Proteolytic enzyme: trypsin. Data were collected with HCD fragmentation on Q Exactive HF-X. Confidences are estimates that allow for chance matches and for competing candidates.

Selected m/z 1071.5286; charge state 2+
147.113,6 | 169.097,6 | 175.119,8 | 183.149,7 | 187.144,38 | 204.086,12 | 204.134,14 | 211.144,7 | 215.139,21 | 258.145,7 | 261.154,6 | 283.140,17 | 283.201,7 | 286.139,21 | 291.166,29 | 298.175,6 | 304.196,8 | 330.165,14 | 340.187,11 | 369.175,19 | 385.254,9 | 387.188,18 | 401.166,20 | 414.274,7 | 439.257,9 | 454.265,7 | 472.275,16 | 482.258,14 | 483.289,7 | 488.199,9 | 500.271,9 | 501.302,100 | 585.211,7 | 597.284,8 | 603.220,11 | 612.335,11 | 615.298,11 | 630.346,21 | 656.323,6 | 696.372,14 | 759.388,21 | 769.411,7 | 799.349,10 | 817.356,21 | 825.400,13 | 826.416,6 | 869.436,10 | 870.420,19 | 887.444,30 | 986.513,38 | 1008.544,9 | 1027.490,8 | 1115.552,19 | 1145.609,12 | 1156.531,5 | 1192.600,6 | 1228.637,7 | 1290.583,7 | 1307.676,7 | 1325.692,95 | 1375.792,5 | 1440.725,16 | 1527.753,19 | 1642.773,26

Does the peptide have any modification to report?
No, none to report.

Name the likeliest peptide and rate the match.
1) TLDGLDSDPLEVQEEPLSGK, 99%

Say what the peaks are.
147.113: y1, 204.134: y2, 291.166: y3, 501.302: y5, 630.346: y6, 759.388: y7, 887.444: y8, 986.513: y9, 1115.552: y10, 1228.637: y11, 1325.692: y12, 1440.725: y13, 1527.753: y14, 1642.773: y15, 215.139: b2, 330.165: b3, 387.188: b4, 500.271: b5, 615.298: b6, 817.356: b8, 1027.490: b10, 1156.531: b11, 483.289: y5-H2O, 612.335: y6-H2O, 869.436: y8-H2O, 870.420: y8-NH3, 1307.676: y12-H2O, 369.175: b4-H2O, 482.258: b5-H2O, 597.284: b6-H2O, 799.349: b8-H2O, 187.144: a2, 472.275: a5, 183.149: internal PL-CO, 211.144: internal PL, 258.145: internal LSG, 286.139: internal LDG, 298.175: internal PLS, 340.187: internal PLE, 401.166: internal DGLD, 439.257: internal PLEV

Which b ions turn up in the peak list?
b2, b3, b4, b5, b6, b8, b10 and b11.

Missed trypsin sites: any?
None.

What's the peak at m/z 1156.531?
The signal at m/z 1156.531 is annotated b11: the first 11 residues (TLDGLDSDPLE), charge 1+.

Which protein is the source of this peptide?
Raftlin (RFTN1, U3BRQ9, Callithrix jacchus), residues 257 to 276.